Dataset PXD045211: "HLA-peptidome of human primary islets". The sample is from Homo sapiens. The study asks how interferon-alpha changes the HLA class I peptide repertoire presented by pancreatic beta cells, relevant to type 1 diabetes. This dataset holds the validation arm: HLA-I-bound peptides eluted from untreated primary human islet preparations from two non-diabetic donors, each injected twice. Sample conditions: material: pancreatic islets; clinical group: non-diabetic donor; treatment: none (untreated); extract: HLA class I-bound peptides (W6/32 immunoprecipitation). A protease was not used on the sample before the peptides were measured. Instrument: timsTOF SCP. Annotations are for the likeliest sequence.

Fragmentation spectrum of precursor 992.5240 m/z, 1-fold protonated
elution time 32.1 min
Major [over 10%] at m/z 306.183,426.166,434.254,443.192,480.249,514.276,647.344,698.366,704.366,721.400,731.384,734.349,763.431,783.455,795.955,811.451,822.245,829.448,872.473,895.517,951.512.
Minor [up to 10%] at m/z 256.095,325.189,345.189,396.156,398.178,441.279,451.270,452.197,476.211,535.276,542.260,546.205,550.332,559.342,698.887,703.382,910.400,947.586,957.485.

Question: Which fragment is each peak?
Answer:
451.270 → y3 +RLY
550.332 → y4 +V
721.400 → y6 +GN
443.192 → b5
542.260 → b6 +V
698.366 → b7 +R
811.451 → b8 +L
647.344 → y5-NH3
704.366 → y6-NH3
426.166 → b5-NH3
783.455 → a8

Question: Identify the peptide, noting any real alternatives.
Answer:
- GVDGNVRLY - high

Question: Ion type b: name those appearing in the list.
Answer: b5, b6, b7 and b8.

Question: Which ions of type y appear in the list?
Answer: y3, y4 and y6.

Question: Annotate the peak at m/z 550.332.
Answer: Peak at m/z 550.332, assigned y4: the last 4 residues (VRLY), charge 1+.

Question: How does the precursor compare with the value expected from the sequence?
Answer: Calculated m/z: 992.5160; error: +8.1 ppm.